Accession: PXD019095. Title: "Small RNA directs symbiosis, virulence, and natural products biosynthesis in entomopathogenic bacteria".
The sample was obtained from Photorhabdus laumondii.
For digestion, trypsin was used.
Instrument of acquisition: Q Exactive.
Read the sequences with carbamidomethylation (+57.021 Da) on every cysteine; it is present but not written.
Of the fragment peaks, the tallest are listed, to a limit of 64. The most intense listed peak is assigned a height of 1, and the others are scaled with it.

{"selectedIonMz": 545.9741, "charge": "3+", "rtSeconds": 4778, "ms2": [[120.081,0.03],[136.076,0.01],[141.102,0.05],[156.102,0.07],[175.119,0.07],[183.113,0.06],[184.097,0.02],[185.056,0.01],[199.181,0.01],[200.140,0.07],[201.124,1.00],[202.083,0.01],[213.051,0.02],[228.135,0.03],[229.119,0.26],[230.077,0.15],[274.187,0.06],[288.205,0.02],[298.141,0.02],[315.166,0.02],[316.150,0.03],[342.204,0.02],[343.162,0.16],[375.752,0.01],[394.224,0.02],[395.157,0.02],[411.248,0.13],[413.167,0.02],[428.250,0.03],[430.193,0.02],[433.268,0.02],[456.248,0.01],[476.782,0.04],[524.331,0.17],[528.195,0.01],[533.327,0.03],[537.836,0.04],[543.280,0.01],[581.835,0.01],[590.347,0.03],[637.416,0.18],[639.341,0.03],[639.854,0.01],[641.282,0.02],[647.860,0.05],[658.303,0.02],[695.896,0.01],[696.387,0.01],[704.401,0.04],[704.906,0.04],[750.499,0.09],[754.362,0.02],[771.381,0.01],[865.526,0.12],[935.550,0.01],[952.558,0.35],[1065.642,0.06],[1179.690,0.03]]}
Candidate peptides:
#1 DILDNLSDIILHVR: 0.99
Explained intensity: 88%
Organism: Photorhabdus laumondii
Order not shown by the fragments: D1-I2
Explained peaks: 175.119 [y1], 274.187 [y2], 411.248 [y3], 524.331 [y4], 637.416 [y5], 750.499 [y6], 375.752 [y6++], 865.526 [y7], 433.268 [y7++], 952.558 [y8], 476.782 [y8++], 1065.642 [y9], 533.327 [y9++], 1179.690 [y10], 590.347 [y10++], 647.860 [y11++], 704.401 [y12++], 229.119 [b2], 342.204 [b3], 771.381 [b7], 394.224 [y3-NH3], 581.835 [y10-NH3++], 639.341 [y11-NH3++], 695.896 [y12-NH3++], 754.362 [b7-NH3], 201.124 [a2], 200.140 [int. NL-CO], 202.083 [int. DN-CO], 228.135 [int. NL], 230.077 [int. DN], 298.141 [int. LSD-H2O], 315.166 [int. NLS], 316.150 [int. LSD], 343.162 [int. LDN], 430.193 [int. DNLS], 456.248 [int. ILDN], 639.854 [y11-NH3++ iso1], 696.387 [y12-NH3++ iso1], 704.906 [y12++ iso1]